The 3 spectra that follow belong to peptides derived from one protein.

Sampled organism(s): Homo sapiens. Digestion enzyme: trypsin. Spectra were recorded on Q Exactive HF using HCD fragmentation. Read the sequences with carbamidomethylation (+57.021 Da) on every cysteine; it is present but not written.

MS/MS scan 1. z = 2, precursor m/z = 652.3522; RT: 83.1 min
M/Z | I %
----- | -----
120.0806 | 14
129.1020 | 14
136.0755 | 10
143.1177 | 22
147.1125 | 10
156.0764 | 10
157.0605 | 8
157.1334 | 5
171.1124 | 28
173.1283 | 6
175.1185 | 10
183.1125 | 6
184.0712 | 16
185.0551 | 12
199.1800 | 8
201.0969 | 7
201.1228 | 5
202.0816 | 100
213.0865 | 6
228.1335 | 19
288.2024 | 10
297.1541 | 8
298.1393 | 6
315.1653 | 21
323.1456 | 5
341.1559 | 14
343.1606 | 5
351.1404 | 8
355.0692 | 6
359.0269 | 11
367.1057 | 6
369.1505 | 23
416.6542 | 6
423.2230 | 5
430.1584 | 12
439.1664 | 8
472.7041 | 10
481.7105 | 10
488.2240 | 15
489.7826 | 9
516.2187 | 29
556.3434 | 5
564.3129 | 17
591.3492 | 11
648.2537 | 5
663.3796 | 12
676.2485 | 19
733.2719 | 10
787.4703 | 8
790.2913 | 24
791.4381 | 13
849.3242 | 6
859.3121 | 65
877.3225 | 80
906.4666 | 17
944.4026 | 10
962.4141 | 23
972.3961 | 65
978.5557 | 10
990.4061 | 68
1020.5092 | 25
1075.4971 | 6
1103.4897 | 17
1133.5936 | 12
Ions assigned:
ion	m/z
y1	175.1185
y2	288.2024
y4	564.3129
y5	663.3796
y6	791.4381
y7	906.4666
y8	1020.5092
y9	1133.5936
b2	171.1124
a2	143.1177
F immonium	120.0806
Peptide call: VALNDQVFEIR (99%)

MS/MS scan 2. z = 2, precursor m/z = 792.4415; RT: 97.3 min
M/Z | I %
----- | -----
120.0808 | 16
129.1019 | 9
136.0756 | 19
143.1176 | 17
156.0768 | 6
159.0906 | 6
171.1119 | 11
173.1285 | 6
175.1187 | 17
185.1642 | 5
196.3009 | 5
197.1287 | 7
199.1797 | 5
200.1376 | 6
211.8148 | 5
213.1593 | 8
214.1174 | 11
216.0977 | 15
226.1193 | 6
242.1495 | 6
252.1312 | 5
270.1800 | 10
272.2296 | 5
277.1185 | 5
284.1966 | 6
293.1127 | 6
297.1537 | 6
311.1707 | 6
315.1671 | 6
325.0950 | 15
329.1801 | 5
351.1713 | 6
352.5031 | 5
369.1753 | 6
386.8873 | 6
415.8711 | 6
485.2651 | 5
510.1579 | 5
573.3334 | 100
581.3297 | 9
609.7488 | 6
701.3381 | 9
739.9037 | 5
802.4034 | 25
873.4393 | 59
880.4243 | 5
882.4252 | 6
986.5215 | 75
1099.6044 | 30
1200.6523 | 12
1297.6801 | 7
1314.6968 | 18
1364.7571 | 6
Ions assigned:
ion	m/z
y1	175.1187
y5	573.3334
y7	802.4034
y8	873.4393
y9	986.5215
y10	1099.6044
y11	1200.6523
y12	1314.6968
b2	171.1119
b3	270.1800
b5	485.2651
y12-NH3	1297.6801
b6-NH3	581.3297
a2	143.1176
int LV-CO	185.1642
int LV	213.1593
int VN	214.1174
int NT	216.0977
int VNT-H2O	297.1537
int NTL-H2O	311.1707
int VNT	315.1671
int NTL	329.1801
Peptide call: GLVNTLLANDPTSLR (99%)

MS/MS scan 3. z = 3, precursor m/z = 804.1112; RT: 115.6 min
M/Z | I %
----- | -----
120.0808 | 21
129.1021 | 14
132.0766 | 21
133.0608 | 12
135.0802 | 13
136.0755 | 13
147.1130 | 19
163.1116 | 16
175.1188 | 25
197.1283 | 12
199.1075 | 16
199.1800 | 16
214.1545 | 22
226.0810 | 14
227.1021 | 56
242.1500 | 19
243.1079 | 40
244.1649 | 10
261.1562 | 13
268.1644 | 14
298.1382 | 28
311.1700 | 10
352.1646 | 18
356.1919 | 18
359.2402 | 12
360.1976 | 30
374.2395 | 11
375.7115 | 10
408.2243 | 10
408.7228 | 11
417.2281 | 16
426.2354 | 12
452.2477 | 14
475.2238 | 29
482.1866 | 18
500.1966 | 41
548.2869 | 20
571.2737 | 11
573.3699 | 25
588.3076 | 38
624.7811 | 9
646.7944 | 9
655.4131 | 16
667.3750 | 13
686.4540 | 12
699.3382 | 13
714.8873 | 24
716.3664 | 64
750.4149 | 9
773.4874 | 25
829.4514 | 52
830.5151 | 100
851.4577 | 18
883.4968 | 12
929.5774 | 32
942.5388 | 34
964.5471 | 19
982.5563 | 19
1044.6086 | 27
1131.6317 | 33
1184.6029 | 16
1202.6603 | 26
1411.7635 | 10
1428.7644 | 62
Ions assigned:
ion	m/z
y1	175.1188
y3	359.2402
y5	573.3699
y6	686.4540
y7	773.4874
y8	830.5151
y9	929.5774
y10	1044.6086
y11	1131.6317
y12	1202.6603
y14	1428.7644
y14++	714.8873
b2	242.1500
b7	667.3750
b10	982.5563
b8-H2O	750.4149
b9-H2O	851.4577
b10-H2O	964.5471
a2	214.1545
int PGL	268.1644
int PEA	298.1382
int PEASD	500.1966
Peptide call: QLASPGLTTLPEASDVGSITLALR (98%)

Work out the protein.
Serine/threonine-protein kinase mTOR (MTOR, P42345).